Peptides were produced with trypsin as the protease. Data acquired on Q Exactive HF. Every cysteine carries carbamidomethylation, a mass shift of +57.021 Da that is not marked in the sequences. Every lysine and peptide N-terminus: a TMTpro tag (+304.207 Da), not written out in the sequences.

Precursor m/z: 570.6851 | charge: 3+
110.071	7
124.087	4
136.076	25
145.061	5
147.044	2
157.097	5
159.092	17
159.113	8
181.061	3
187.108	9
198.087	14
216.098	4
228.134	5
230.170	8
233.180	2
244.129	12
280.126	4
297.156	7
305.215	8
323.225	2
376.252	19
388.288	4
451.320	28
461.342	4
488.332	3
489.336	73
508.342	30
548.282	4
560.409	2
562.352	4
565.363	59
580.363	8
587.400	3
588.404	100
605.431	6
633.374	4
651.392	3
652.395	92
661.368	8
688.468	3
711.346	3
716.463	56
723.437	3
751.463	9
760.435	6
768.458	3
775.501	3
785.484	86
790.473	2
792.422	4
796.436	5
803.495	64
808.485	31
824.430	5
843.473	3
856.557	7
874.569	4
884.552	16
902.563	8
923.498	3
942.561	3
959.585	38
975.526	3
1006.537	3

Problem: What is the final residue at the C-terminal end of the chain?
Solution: The residue is lysine (K).

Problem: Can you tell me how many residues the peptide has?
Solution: It has 12 residues.

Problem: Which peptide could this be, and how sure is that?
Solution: AIVQSVGVSGGK
How sure: 0.99

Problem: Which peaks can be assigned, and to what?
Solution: 451.320 is y1 | 508.342 is y2 | 565.363 is y3 | 652.395 is y4 | 751.463 is y5 | 808.485 is y6 | 376.252 is b1 | 489.336 is b2 | 588.404 is b3 | 716.463 is b4 | 803.495 is b5 | 902.563 is b6 | 959.585 is b7 | 790.473 is y6-H2O | 785.484 is b5-H2O | 884.552 is b6-H2O | 942.561 is b7-NH3 | 461.342 is a2 | 560.409 is a3 | 688.468 is a4 | 775.501 is a5 | 874.569 is a6 | 145.061 is SG internal | 157.097 is VG internal | 159.113 is SV-CO internal | 187.108 is SV internal | 198.087 is QS-H2O internal | 216.098 is QS internal | 228.134 is VQ internal | 244.129 is SVG internal | 305.215 is cleaved tag

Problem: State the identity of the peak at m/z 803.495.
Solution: m/z 803.495 is assigned as b5, that is, the first 5 residues (AIVQS), charge 1+.